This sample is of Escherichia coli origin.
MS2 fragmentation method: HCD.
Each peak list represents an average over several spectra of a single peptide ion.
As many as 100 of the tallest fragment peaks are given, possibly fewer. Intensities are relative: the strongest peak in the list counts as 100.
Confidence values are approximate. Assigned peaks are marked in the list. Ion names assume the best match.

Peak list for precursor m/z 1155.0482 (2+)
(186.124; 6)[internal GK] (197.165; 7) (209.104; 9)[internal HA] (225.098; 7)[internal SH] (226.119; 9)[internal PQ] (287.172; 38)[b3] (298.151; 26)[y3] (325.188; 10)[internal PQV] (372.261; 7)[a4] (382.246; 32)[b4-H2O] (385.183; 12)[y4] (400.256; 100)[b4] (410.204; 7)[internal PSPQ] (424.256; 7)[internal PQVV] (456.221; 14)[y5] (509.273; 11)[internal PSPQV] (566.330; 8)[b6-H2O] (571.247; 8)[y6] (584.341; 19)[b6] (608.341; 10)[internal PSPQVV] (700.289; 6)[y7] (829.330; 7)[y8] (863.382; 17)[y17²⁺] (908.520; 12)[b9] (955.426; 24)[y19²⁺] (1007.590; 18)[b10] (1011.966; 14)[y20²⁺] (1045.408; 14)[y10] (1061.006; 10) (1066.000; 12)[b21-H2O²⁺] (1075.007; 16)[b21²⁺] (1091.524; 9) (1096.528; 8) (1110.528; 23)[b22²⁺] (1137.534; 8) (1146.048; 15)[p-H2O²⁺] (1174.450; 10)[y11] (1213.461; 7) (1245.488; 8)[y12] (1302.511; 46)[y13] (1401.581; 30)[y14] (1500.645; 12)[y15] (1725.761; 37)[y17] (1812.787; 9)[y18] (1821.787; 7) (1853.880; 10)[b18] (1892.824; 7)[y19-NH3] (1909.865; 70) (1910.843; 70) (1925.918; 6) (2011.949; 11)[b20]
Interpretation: TGKLPSPQVVGAESEEEDASHAA
Match confidence: 99%
Modifications: none
Formula: C96H153N27O39
Calculated mass: 2308.0819 Da
Matched intensity: 78%
Species: Escherichia coli
Order not shown by the fragments: T1-K3, P7-Q8, S14-E15